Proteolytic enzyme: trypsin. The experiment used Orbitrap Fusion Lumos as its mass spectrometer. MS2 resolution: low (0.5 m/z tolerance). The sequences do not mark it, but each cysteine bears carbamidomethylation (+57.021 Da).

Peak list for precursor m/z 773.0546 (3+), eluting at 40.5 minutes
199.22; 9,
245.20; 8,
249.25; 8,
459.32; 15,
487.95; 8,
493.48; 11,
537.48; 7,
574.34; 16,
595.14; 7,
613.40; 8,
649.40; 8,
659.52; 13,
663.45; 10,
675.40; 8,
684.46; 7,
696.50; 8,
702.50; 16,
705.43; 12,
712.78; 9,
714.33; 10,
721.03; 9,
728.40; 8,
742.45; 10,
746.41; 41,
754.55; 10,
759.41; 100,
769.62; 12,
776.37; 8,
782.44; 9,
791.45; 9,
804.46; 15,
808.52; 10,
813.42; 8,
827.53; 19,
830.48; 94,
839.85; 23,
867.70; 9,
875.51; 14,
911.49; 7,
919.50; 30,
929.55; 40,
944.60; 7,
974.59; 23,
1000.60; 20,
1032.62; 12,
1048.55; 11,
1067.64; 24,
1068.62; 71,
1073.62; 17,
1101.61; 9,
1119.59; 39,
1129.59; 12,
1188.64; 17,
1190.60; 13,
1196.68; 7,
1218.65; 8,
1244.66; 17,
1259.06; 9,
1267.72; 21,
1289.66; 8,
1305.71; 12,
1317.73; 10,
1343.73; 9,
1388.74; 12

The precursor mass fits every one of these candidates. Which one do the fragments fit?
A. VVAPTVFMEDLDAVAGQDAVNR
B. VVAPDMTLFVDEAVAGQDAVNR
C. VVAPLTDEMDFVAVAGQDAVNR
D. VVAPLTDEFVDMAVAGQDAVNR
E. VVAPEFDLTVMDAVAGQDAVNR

It is B, VVAPDMTLFVDEAVAGQDAVNR.

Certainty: very high, 99%
Fragment annotation: 199.22 b2, 459.32 y4, 487.95 b9^2, 537.48 b10^2, 574.34 y5, 595.14 b11^2, 613.40 b6, 659.52 b12^2, 663.45 y13-H2O^2, 684.46 y6-H2O, 696.50 b7-H2O, 702.50 y6, 714.33 b7, 742.45 y7-NH3, 759.41 y7, 808.52 b16^2, 813.42 y8-NH3, 827.53 b8, 830.48 y8, 911.49 y9-H2O, 929.55 y9, 974.59 b9, 1000.60 y10, 1073.62 b10, 1129.59 y11, 1188.64 b11, 1244.66 y12, 1317.73 b12, 1343.73 y13, 1388.74 b13